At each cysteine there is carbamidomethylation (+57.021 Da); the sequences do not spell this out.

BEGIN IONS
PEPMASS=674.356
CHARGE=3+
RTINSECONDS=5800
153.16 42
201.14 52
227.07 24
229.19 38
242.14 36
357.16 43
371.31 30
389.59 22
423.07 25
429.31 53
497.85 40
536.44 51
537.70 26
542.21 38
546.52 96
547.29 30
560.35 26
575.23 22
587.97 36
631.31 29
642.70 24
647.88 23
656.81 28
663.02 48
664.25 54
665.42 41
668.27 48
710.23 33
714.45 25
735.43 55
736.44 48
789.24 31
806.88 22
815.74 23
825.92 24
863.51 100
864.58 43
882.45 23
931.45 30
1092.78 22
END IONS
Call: LQEFGLLEPMQAQFTLR (0.99)
Formula: C92H145N23O26S; Matched intensity: 38%; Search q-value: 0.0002; Order not fixed by the main ion series: L1-Q2, F4-G5, L6-E8, F14-R17
Identified fragments:
  536.44 y4+
  664.25 y5+
  735.43 y6+
  863.51 y7+
  497.85 y8++
  546.52 y9++
  825.92 y14++
  242.14 b2+
  371.31 b3+
  575.23 b5+
  537.70 y9-H2O++ or y9-NH3++
  864.58 y7+ M+1

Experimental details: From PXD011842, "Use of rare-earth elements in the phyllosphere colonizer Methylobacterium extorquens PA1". Source organism: Methylorubrum extorquens PA1. The sample: strain: PA1; material: bacterial cells; setting: in planta (Arabidopsis thaliana phyllosphere). The sample was digested using trypsin. MS2 spectra: HCD, acquired on Orbitrap Fusion. MS2 resolution: low (0.5 m/z tolerance).